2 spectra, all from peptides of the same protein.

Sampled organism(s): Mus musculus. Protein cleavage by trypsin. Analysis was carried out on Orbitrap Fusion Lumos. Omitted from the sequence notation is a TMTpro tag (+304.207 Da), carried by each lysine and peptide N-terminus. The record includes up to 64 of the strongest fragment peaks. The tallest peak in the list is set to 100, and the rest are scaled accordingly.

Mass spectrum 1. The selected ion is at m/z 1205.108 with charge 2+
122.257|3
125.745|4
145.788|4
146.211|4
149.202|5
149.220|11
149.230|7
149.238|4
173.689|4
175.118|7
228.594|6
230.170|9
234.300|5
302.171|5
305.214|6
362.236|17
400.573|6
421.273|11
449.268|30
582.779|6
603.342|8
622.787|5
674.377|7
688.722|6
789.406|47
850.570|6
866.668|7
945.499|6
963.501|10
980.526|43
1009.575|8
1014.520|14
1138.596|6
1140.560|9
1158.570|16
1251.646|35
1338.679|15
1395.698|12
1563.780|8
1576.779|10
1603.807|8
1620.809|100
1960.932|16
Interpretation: GSPGADGPAGSP(ox)GTPGPQGIAGQR 0.90
Assigned peaks:
122.257|3 (?)
125.745|4 (?)
145.788|4 (?)
146.211|4 (?)
149.202|5 (?)
149.220|11 (?)
149.230|7 (?)
149.238|4 (?)
173.689|4 (?)
175.118|7 (y1)
228.594|6 (?)
230.170|9 (?)
234.300|5 (?)
302.171|5 (?)
305.214|6 (cleaved tag)
362.236|17 (b1)
400.573|6 (?)
421.273|11 (a2)
449.268|30 (b2)
582.779|6 (?)
603.342|8 (b4)
622.787|5 (?)
674.377|7 (b5)
688.722|6 (?)
789.406|47 (b6)
850.570|6 (?)
866.668|7 (?)
945.499|6 (?)
963.501|10 (y10-NH3)
980.526|43 (y10)
1009.575|8 (?)
1014.520|14 (b9)
1138.596|6 (y12)
1140.560|9 (b11-H2O)
1158.570|16 (b11)
1251.646|35 (y13)
1338.679|15 (y14)
1395.698|12 (y15)
1563.780|8 (y17)
1576.779|10 (?)
1603.807|8 (?)
1620.809|100 (y18)
1960.932|16 (y22)

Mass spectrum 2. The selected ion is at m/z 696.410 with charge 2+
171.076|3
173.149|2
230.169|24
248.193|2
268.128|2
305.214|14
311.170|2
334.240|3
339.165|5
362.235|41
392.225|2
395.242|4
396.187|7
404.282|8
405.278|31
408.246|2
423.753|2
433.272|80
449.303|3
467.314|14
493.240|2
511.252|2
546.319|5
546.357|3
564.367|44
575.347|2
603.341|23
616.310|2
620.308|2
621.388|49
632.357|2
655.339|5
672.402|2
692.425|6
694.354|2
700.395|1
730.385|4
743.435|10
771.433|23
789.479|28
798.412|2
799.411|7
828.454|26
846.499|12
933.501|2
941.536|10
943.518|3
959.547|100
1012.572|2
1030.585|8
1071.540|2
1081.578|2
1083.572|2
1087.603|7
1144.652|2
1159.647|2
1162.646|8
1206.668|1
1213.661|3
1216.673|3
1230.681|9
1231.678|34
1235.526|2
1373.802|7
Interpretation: GAP(ox)GPAGP(ox)K 0.90
Assigned peaks:
171.076|3 (int(P(ox)G))
173.149|2 (?)
230.169|24 (?)
248.193|2 (?)
268.128|2 (int(P(ox)GP))
305.214|14 (cleaved tag)
311.170|2 (?)
334.240|3 (a1)
339.165|5 (int(AP(ox)GP))
362.235|41 (b1)
392.225|2 (?)
395.242|4 (y5 2+)
396.187|7 (int(P(ox)GPAG))
404.282|8 (?)
405.278|31 (a2)
408.246|2 (?)
423.753|2 (y6 2+)
433.272|80 (b2)
449.303|3 (?)
467.314|14 (?)
493.240|2 (?)
511.252|2 (?)
546.319|5 (b3)
546.357|3 (y2-H2O)
564.367|44 (y2)
575.347|2 (a4)
603.341|23 (b4)
616.310|2 (?)
620.308|2 (?)
621.388|49 (y3)
632.357|2 (?)
655.339|5 (?)
672.402|2 (a5)
692.425|6 (y4)
694.354|2 (?)
700.395|1 (b5)
730.385|4 (?)
743.435|10 (a6)
771.433|23 (b6)
789.479|28 (y5)
798.412|2 (?)
799.411|7 (?)
828.454|26 (b7)
846.499|12 (y6)
933.501|2 (?)
941.536|10 (?)
943.518|3 (?)
959.547|100 (y7)
1012.572|2 (?)
1030.585|8 (y8)
1071.540|2 (?)
1081.578|2 (?)
1083.572|2 (?)
1087.603|7 (?)
1144.652|2 (?)
1159.647|2 (?)
1162.646|8 (?)
1206.668|1 (?)
1213.661|3 (?)
1216.673|3 (?)
1230.681|9 (?)
1231.678|34 (?)
1235.526|2 (?)
1373.802|7 (?)

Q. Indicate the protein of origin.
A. Collagen alpha-1(I) chain (Col1a1, P11087).

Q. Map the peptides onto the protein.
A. GAPGPAGPK (501-509), GSPGADGPAGSPGTPGPQGIAGQR (924-947).

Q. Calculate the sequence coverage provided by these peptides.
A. Out of 1453 residues, 33; that is 2%.